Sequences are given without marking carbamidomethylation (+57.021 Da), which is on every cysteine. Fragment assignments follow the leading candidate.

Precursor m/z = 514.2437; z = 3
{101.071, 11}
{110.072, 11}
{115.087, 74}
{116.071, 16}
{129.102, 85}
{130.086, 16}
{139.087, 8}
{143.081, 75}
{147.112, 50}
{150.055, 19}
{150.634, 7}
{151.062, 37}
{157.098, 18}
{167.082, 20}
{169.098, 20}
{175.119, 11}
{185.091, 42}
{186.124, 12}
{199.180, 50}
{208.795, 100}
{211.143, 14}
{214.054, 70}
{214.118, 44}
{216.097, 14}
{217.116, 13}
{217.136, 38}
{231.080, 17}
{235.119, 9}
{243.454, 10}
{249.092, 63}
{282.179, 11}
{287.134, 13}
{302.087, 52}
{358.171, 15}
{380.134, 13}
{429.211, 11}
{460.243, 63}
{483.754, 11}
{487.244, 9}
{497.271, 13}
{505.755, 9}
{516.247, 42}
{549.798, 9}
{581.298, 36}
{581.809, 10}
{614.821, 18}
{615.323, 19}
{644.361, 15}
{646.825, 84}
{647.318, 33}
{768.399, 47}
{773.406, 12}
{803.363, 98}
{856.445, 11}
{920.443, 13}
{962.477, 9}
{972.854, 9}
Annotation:
y1-H2O: 129.102
y11(2+): 646.825
y4: 460.243
b2: 249.092
y1: 147.112
b2-CH4SO: 185.091
y9-NH3(2+): 516.247
y10(2+): 581.298
y11-CH4SO(2+)+i: 615.323
y11-CH4SO(2+): 614.821
b2-H2O: 231.080
y1-NH3: 130.086
b3: 380.134
y8: 920.443
y7: 773.406
immonium Q: 101.071
Matches:
1. TM(+15.99)MLQM(+15.99)GQKPSEK [99%]
Modified residues: oxidation on M2 and oxidation on M6
Elemental formula: C62H109N17O22S3
Share of listed intensity explained: 35%
Cleavages seen: 6 of 12
Protein match: UPF0154 protein BSQ49_06775 (BSQ49_06775, A0A3S6QPF3)
Order not fixed by the main ion series: T1-M2, L4-Q5, G7-K9, P10-E12

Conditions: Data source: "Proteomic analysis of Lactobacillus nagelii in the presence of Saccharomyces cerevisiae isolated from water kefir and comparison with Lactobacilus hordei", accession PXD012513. Cultures TCA-precipitated, acetone washed, urea lysis with glass-bead disruption, DTT reduction, chloroacetamide alkylation, trypsin digestion, C18 desalting; nanoLC C18 120 min gradient on Q Exactive HF, data-dependent HCD, label-free. Sample conditions: organism: Liquorilactobacillus hordei; strain: TMW 1.1822; material: whole culture cells; treatment: none (single culture); time: 10 hour; medium: water kefir medium. Proteins were proteolysed with trypsin. MS instrument: Q Exactive HF | fragmentation: HCD.